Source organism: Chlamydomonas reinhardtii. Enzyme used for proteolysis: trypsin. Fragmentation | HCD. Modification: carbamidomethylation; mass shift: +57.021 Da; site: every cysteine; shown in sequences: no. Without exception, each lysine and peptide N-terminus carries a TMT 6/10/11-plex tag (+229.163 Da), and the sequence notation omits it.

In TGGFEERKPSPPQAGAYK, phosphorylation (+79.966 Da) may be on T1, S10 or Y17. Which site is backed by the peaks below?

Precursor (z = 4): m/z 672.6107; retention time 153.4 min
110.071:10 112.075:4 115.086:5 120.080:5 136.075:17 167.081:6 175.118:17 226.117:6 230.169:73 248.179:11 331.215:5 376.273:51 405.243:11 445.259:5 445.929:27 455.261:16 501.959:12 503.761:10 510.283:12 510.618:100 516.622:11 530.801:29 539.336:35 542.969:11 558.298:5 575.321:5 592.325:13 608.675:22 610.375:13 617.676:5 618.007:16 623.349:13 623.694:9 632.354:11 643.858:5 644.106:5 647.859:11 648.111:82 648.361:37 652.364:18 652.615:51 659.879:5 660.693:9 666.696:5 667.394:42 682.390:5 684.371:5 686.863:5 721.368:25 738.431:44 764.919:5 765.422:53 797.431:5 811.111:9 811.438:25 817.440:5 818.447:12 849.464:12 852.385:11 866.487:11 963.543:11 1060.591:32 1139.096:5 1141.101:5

Site = S10; peptide = TGGFEERKPS(+79.97)PPQAGAYK. y2 at 539.336, y4 at 667.394 and y5 at 738.431 will fit S10 but will not fit Y17. The ions b8^3+ at 455.261, b4 at 592.325 and b5 at 721.368 fit S10 and not T1.

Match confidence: confident
Annotated peaks: {"120.080": "F immonium", "136.075": "Y immonium", "226.117": "internal PQ", "230.169": "tag ion", "331.215": "b1", "376.273": "y1", "445.259": "b3", "455.261": "b8^3+", "503.761": "b7^2+", "530.801": "y8^2+", "539.336": "y2", "592.325": "b4", "610.375": "y3", "648.111": "p-H3PO4^4+", "648.361": "p-H3PO4^4+ iso1", "667.394": "y4", "682.390": "b8^2+", "721.368": "b5", "738.431": "y5", "765.422": "b10-H3PO4^2+", "849.464": "y6-NH3", "866.487": "y6", "963.543": "y7", "1060.591": "y8"}